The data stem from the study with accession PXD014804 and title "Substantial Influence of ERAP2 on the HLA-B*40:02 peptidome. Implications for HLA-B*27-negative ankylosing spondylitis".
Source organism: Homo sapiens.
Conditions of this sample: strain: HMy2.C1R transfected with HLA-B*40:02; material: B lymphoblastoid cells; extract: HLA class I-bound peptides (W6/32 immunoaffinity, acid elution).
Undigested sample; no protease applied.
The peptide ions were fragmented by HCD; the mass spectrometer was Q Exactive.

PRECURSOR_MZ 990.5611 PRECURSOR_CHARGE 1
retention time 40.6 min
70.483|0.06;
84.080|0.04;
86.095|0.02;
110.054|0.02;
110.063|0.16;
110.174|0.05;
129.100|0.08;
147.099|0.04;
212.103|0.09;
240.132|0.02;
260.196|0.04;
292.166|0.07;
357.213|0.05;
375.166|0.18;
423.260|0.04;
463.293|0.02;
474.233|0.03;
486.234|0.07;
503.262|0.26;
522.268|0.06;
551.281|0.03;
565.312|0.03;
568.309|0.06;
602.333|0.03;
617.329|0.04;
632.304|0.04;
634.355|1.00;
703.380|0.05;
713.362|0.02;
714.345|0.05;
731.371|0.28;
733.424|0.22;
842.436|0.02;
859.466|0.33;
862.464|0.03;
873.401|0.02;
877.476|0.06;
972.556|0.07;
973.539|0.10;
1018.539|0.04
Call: KEVPNYKL - 0.99
Cleavages seen: 6 of 7
Organism: Homo sapiens
Observed mass: 989.554 Da
Residues the ladder does not order: P4-N5
Peak identities: 84.08 (immonium K-NH3) | 86.10 (immonium L/I) | 212.10 (internal-PN) | 260.20 (y2) | 292.17 (internal-YK) | 357.21 (b3) | 375.17 (internal-PNY) | 423.26 (y3) | 474.23 (internal-VPNY) | 503.26 (internal-PNYK) | 551.28 (b5-NH3) | 568.31 (b5) | 617.33 (y5-NH3) | 634.36 (y5) | 703.38 (a6) | 713.36 (b6-H2O) | 714.35 (b6-NH3) | 731.37 (b6) | 733.42 (y6) | 842.44 (b7-NH3) | 859.47 (b7) | 862.46 (y7) | 972.56 (p-H2O) | 973.54 (p-NH3)